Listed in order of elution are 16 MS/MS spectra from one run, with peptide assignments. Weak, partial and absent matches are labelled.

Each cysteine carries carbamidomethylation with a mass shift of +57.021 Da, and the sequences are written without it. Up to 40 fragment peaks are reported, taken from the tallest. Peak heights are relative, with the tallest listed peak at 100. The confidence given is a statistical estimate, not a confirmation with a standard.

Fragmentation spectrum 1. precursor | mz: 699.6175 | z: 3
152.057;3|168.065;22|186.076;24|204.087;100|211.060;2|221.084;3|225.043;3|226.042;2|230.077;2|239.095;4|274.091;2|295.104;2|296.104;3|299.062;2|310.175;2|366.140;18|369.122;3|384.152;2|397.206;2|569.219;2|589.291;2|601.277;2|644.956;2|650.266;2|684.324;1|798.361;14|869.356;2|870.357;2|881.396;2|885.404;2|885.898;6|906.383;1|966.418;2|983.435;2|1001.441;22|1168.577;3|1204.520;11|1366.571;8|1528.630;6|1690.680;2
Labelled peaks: 168.065 -> HexNAc-2H2O oxonium; 186.076 -> HexNAc-H2O oxonium; 204.087 -> HexNAc oxonium; 230.077 -> b(2); 310.175 -> y(2); 366.140 -> HexHexNAc oxonium; 384.152 -> b(4)-H2O; 397.206 -> y(3); 684.324 -> y(6); 798.361 -> Y0; 1001.441 -> Y1; 1204.520 -> Y2; 1366.571 -> Y3; 1528.630 -> Y4; 1690.680 -> Y5
First choice: NDTASYK carrying about 1298 Da of N-glycan of unsettled composition
Confidence: 90%

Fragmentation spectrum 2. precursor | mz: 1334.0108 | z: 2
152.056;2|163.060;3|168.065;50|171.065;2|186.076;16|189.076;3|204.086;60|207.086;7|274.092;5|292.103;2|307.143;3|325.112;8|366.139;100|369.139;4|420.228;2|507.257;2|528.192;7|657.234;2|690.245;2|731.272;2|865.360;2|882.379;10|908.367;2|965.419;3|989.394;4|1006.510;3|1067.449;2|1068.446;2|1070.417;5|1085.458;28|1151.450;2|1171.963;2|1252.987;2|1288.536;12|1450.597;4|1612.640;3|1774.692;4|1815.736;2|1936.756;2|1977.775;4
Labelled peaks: 168.065 -> HexNAc-2H2O oxonium; 186.076 -> HexNAc-H2O oxonium; 204.086 -> HexNAc oxonium; 307.143 -> y(2); 366.139 -> HexHexNAc oxonium; 420.228 -> y(3); 507.257 -> y(4); 528.192 -> Hex2HexNAc oxonium; 882.379 -> Y0; 1085.458 -> Y1; 1288.536 -> Y2; 1450.597 -> Y3; 1612.640 -> Y4; 1774.692 -> Y5
First choice: CNTSLCK with an N-glycan of about 1785 Da, composition not settled
Confidence: 90%

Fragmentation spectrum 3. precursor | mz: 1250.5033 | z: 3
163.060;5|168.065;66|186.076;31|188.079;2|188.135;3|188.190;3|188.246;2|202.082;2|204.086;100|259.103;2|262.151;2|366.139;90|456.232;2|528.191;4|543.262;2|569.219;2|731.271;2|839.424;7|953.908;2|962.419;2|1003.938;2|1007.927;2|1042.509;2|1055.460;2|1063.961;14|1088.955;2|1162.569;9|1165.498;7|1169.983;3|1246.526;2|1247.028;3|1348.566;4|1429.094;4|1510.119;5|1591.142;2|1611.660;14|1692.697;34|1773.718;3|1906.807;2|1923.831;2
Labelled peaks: 168.065 -> HexNAc-2H2O oxonium; 186.076 -> HexNAc-H2O oxonium; 202.082 -> b(2); 204.086 -> HexNAc oxonium; 259.103 -> b(3); 262.151 -> y(2); 366.139 -> HexHexNAc oxonium; 456.232 -> y(4); 528.191 -> Hex2HexNAc oxonium; 543.262 -> y(5); 962.419 -> Y0^2+; 1063.961 -> Y1^2+; 1165.498 -> Y2^2+; 1246.526 -> Y3^2+; 1247.028 -> Y3^2+ isotope; 1923.831 -> Y0
First choice: NSGLYTCQAN(HexNAc5Hex5)NSASGHSR
Confidence: 90%

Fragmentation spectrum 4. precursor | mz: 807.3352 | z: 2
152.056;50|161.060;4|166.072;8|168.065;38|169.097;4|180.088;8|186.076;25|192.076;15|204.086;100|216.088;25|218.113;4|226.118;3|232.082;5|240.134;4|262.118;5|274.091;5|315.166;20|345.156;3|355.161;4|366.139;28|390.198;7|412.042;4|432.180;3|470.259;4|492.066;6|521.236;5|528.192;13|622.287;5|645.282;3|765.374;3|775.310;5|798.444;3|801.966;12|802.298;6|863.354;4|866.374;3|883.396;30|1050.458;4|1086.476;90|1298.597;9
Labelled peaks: 168.065 -> HexNAc-2H2O oxonium; 186.076 -> HexNAc-H2O oxonium; 204.086 -> HexNAc oxonium; 262.118 -> b(2); 345.156 -> b(3)-H2O; 366.139 -> HexHexNAc oxonium; 390.198 -> y(3); 521.236 -> y(4); 528.192 -> Hex2HexNAc oxonium; 622.287 -> y(5); 645.282 -> Y2^2+; 883.396 -> Y0; 1086.476 -> Y1
First choice: NFTMNEK carrying about 730 Da of N-glycan of unsettled composition
Confidence: 90%

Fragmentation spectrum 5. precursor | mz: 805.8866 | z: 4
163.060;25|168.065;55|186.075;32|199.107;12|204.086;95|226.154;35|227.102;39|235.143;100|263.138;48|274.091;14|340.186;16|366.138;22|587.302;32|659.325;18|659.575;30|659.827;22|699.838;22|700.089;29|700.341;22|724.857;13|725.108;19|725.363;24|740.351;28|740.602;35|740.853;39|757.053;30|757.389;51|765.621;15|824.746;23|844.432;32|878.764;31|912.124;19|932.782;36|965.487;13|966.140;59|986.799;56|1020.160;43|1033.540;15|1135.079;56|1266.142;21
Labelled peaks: -
First choice: unidentified

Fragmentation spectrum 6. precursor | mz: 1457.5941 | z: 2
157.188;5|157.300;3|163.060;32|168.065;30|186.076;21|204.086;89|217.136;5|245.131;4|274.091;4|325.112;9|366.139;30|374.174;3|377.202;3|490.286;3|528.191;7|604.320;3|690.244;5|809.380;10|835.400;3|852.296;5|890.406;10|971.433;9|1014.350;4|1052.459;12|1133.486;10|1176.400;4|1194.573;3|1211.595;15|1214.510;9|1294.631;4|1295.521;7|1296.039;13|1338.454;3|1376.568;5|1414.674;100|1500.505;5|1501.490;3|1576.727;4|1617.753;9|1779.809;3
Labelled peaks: 168.065 -> HexNAc-2H2O oxonium; 186.076 -> HexNAc-H2O oxonium; 204.086 -> HexNAc oxonium; 217.136 -> a(2); 245.131 -> b(2); 366.139 -> HexHexNAc oxonium; 374.174 -> b(3); 377.202 -> y(3); 490.286 -> y(4); 528.191 -> Hex2HexNAc oxonium; 809.380 -> Y2^2+; 835.400 -> b(7); 890.406 -> Y3^2+; 971.433 -> Y4^2+; 1052.459 -> Y5^2+; 1211.595 -> Y0; 1414.674 -> Y1; 1617.753 -> Y2; 1779.809 -> Y3
First choice: MLEAYNLTEK carrying about 1703 Da of N-glycan of unsettled composition
Confidence: 90%

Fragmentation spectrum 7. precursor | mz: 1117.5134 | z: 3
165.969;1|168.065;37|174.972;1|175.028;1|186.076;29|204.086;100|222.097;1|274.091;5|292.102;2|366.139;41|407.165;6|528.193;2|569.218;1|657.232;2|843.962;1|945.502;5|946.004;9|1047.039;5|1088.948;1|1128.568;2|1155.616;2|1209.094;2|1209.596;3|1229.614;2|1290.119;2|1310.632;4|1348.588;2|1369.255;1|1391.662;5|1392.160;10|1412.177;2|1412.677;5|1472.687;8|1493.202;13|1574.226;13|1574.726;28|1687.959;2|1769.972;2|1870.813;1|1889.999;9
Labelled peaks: -
First choice: unassigned

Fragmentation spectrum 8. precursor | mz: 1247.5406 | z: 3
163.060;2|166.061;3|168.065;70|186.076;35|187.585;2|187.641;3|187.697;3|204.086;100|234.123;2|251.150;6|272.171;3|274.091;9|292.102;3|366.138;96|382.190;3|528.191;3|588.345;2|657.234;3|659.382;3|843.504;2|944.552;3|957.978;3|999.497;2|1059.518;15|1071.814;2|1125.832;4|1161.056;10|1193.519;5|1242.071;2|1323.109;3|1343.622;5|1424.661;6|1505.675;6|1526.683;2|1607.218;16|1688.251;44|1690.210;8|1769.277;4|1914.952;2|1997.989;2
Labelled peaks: 168.065 -> HexNAc-2H2O oxonium; 186.076 -> HexNAc-H2O oxonium; 204.086 -> HexNAc oxonium; 251.150 -> b(2); 272.171 -> y(2); 366.138 -> HexHexNAc oxonium; 382.190 -> b(3); 528.191 -> Hex2HexNAc oxonium; 588.345 -> y(5); 659.382 -> y(6); 843.504 -> y(8); 944.552 -> y(9); 957.978 -> Y0^2+; 1059.518 -> Y1^2+; 1161.056 -> Y2^2+; 1323.109 -> Y4^2+; 1914.952 -> Y0
First choice: IHMDCSNLTALATSKPR with an N-glycan of about 1826 Da, composition not settled
Confidence: 90%

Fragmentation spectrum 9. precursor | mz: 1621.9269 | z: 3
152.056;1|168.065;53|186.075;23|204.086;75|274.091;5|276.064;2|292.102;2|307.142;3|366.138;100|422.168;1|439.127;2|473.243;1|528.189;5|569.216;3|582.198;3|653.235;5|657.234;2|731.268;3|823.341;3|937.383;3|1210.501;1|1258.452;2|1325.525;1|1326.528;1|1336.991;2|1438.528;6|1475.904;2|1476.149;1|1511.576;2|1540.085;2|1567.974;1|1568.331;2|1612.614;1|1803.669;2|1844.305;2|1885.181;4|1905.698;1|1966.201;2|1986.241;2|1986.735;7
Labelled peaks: 168.065 -> HexNAc-2H2O oxonium; 186.075 -> HexNAc-H2O oxonium; 204.086 -> HexNAc oxonium; 274.091 -> NeuAc-H2O oxonium; 276.064 -> b(2); 292.102 -> NeuAc oxonium; 307.142 -> y(2); 366.138 -> HexHexNAc oxonium; 422.168 -> y(3); 439.127 -> b(3); 528.189 -> Hex2HexNAc oxonium; 582.198 -> y(4); 653.235 -> y(5); 657.234 -> HexHexNAcNeuAc oxonium; 823.341 -> y(7); 937.383 -> y(8); 1210.501 -> y(10); 1325.525 -> y(11); 1326.528 -> y(11) isotope; 1336.991 -> Y0^2+; 1438.528 -> Y1^2+; 1511.576 -> y(13)
First choice: CDYYGCN(HexNAc4Hex4Fuc1NeuAc2)QTADDCLNGLACDCK with an M+2 precursor
Confidence: 90%

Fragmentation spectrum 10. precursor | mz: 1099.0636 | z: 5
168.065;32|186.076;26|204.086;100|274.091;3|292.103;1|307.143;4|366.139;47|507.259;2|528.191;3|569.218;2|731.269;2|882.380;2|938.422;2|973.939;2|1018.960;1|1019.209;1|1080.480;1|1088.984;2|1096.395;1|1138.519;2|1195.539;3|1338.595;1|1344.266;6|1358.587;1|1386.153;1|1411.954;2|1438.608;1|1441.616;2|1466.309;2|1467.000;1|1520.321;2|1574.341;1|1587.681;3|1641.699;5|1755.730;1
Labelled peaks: 168.065 -> HexNAc-2H2O oxonium; 186.076 -> HexNAc-H2O oxonium; 204.086 -> HexNAc oxonium; 307.143 -> y(2); 366.139 -> HexHexNAc oxonium; 507.259 -> y(4); 528.191 -> Hex2HexNAc oxonium; 882.380 -> y(15)-NH3^2+; 938.422 -> b(16)^2+; 973.939 -> b(17)^2+; 1088.984 -> b(19)^2+; 1138.519 -> b(20)^2+; 1195.539 -> b(21)^2+; 1344.266 -> Y1^3+; 1411.954 -> Y2^3+; 1438.608 -> y(12); 1441.616 -> b(12)
First choice: CSQKPVTHCVEDGTYLATEVNPADTCCNITVCK carrying about 1664 Da of N-glycan of unsettled composition
Confidence: 90%

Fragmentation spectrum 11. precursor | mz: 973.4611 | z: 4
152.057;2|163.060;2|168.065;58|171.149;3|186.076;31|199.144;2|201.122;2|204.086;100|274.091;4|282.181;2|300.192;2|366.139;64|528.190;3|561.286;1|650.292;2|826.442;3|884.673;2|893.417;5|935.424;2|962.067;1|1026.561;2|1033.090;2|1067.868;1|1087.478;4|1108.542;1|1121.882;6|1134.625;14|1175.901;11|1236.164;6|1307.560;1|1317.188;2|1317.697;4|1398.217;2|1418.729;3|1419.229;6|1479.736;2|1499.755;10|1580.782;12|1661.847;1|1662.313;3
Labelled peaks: 168.065 -> HexNAc-2H2O oxonium; 171.149 -> a(2); 186.076 -> HexNAc-H2O oxonium; 199.144 -> b(2); 201.122 -> int. VT; 204.086 -> HexNAc oxonium; 282.181 -> b(3)-H2O; 300.192 -> b(3); 366.139 -> HexHexNAc oxonium; 528.190 -> Hex2HexNAc oxonium; 561.286 -> y(5); 826.442 -> y(7); 1026.561 -> y(9); 1033.090 -> Y0^2+; 1134.625 -> Y1^2+; 1236.164 -> Y2^2+; 1317.188 -> Y3^2+; 1317.697 -> Y3^2+ isotope; 1398.217 -> Y4^2+
First choice: VVTVAALGTN(HexNAc5Hex5)ISIHKDEIGK
Confidence: 90%

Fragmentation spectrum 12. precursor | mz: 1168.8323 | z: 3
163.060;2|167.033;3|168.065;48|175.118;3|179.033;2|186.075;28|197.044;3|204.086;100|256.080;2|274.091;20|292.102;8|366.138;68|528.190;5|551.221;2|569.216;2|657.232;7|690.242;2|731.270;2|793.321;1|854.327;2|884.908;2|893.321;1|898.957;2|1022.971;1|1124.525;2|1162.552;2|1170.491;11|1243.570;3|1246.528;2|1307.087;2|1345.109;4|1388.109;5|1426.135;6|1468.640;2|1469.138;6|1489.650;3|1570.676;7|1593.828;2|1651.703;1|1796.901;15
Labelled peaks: -
First choice: unknown

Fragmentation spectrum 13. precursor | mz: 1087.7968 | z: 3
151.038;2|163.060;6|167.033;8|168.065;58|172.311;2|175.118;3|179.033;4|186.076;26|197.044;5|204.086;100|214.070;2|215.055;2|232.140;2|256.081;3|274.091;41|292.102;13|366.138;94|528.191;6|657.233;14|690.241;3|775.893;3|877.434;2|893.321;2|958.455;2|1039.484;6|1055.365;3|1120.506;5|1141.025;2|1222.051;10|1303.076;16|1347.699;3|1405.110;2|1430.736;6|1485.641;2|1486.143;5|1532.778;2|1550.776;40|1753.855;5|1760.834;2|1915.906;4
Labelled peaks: -
First choice: unidentified

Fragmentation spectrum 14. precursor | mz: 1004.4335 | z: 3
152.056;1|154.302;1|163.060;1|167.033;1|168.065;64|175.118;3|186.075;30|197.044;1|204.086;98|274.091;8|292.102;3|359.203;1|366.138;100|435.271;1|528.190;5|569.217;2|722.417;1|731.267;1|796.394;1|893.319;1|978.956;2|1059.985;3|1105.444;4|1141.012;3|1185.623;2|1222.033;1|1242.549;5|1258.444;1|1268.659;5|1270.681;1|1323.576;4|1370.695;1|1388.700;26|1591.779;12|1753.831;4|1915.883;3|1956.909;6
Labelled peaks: 168.065 -> HexNAc-2H2O oxonium; 175.118 -> y(1); 186.075 -> HexNAc-H2O oxonium; 204.086 -> HexNAc oxonium; 366.138 -> HexHexNAc oxonium; 435.271 -> y(3); 528.190 -> Hex2HexNAc oxonium; 722.417 -> y(6); 796.394 -> Y2^2+; 1185.623 -> Y0; 1388.700 -> Y1; 1591.779 -> Y2; 1753.831 -> Y3; 1915.883 -> Y4
First choice: SYNVTSVLFR, glycosylated (about 1826 Da of glycan, composition uncertain)
Confidence: 90%

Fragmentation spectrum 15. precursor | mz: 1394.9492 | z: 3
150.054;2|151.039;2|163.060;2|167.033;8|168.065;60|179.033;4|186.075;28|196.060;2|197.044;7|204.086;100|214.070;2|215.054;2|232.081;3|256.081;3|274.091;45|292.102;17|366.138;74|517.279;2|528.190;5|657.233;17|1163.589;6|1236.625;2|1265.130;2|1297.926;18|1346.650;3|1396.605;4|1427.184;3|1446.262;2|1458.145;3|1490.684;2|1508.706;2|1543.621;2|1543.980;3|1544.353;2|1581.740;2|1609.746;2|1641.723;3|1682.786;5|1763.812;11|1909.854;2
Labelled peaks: -
First choice: unassigned

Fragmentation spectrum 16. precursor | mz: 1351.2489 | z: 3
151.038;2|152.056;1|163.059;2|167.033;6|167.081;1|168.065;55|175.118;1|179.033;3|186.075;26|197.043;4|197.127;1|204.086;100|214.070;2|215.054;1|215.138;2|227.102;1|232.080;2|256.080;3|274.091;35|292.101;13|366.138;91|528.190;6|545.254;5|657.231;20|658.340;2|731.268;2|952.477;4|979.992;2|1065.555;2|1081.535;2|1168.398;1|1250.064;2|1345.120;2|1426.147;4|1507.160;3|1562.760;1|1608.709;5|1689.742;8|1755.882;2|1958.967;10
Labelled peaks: 168.065 -> HexNAc-2H2O oxonium; 186.075 -> HexNAc-H2O oxonium; 204.086 -> HexNAc oxonium; 366.138 -> HexHexNAc oxonium; 528.190 -> Hex2HexNAc oxonium; 545.254 -> y(5); 658.340 -> y(6); 952.477 -> y(8); 979.992 -> Y1^2+; 1065.555 -> y(9); 1081.535 -> b(10)-NH3; 1755.882 -> Y0; 1958.967 -> Y1
First choice: YLGNATAIFFLPDEGK carrying about 2296 Da of N-glycan of unsettled composition
Confidence: 90%

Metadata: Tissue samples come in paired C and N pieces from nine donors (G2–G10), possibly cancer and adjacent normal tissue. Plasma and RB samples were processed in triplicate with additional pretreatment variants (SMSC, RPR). Protease for the digest: trypsin. Fragmentation was done with HCD.